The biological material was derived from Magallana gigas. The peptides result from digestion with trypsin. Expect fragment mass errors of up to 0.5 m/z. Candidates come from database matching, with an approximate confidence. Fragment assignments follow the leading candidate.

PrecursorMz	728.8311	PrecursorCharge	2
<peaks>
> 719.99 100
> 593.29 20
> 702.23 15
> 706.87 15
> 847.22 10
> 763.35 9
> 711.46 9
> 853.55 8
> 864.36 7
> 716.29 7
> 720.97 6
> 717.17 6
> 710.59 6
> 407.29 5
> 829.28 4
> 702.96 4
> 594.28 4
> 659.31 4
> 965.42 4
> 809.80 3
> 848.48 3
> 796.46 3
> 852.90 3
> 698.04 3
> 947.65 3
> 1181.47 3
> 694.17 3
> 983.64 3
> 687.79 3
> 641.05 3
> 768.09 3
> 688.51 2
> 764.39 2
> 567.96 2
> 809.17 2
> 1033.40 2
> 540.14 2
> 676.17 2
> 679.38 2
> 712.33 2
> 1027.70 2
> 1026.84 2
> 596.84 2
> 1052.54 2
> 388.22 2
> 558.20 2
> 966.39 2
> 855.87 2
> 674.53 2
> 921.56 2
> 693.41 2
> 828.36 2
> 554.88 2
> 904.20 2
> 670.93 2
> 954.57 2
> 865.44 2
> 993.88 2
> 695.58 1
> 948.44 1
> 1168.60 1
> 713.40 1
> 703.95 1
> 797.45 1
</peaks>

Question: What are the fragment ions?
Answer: 407.29: y3, 763.35: y6, 965.42: y8, 1181.47: y10, 694.17: b6, 676.17: b6-H2O, 1033.40: b9-NH3, 593.29: y4 or b5, 847.22: b8-NH3 or y7-NH3, 719.99: precursor-H2O^2+, 764.39: y6 M+1, 966.39: y8 M+1

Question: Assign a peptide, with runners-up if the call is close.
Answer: QM(ox)ESTTGIWTMR
ID confidence: 99%